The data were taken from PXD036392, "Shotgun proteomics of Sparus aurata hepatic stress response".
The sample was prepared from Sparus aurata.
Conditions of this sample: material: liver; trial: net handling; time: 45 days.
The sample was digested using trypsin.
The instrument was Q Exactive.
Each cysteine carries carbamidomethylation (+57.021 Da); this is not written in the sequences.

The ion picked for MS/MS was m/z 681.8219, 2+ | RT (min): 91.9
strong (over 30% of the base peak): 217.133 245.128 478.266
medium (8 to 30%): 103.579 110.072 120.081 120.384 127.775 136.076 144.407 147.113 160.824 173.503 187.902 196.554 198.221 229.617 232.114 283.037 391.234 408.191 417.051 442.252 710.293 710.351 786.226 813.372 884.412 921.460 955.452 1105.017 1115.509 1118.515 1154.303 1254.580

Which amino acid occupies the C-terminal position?
Residue: lysine (K).

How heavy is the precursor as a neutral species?
It comes to 1361.629 Da, via (m/z − 1.00728) × 2.

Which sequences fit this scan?
PFYAAGYDSPFK
Estimated confidence: 0.99
Next best: none

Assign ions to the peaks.
147.11 [y1 +K], 391.23 [y3 +PF], 478.27 [y4 +S], 813.37 [y7 +GYD], 884.41 [y8 +A], 955.45 [y9 +A], 1118.52 [y10 +Y], 245.13 [b2 +PF], 408.19 [b3 +Y], 217.13 [a2], 120.08 [Imm-F], 136.08 [Imm-Y]

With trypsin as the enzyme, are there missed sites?
None present.